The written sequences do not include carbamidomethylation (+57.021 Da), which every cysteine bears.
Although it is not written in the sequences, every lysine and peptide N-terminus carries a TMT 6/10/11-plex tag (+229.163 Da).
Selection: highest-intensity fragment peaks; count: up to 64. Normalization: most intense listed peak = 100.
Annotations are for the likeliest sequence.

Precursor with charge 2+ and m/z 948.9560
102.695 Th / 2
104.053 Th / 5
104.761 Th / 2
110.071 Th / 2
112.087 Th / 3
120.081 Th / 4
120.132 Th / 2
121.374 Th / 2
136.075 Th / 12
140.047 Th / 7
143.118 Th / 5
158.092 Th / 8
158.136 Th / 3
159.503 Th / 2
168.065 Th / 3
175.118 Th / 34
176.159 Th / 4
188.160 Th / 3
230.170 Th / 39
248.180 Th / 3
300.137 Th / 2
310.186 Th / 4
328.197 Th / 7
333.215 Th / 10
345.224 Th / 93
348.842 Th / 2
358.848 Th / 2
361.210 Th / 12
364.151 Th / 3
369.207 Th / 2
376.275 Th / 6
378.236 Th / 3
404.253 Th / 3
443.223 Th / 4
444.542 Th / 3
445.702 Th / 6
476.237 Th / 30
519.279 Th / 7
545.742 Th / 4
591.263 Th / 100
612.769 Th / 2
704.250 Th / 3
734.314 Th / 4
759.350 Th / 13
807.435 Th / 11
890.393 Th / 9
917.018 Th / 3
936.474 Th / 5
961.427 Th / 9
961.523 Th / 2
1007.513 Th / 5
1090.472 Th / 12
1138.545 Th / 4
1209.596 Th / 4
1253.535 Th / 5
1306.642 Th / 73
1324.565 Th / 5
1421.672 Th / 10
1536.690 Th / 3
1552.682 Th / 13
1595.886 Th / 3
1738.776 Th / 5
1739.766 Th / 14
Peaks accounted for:
  175.12 y1 +R
  345.22 y3 +GL
  807.44 y7
  936.47 y8 +E
  1007.51 y9 +A
  1138.55 y10 +M
  1209.60 y11 +A
  1306.64 y12 +P
  1421.67 y13 +D
  1536.69 y14 +D
  361.21 b1 +M
  476.24 b2 +D
  591.26 b3 +D
  759.35 b5 +PA
  890.39 b6 +M
  961.43 b7 +A
  1090.47 b8 +E
  1253.54 b9 +Y
  1324.57 b10 +A
  1552.68 b12 +LD
  158.09 y1-NH3
  328.20 y3-NH3
  443.22 y4-NH3
  333.22 a1
  300.14 internal-PAM
  364.15 internal-AEY
  104.05 immonium M
  112.09 immonium R-NH3
  136.08 immonium Y
  230.17 whole tag
Shortlist: {"MDDPAMAEYALDGLR": 0.99}
Modifications: only the fixed ones; Molecular formula: C78[13C]4H130N19[15N]O27S2; Intensity explained: 82%; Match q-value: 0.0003

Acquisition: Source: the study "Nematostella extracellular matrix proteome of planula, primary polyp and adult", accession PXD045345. Sample: Nematostella vectensis. The sample: material: decellularized mesoglea (extracellular matrix). Proteins were digested with trypsin. Acquisition instrument: Q Exactive.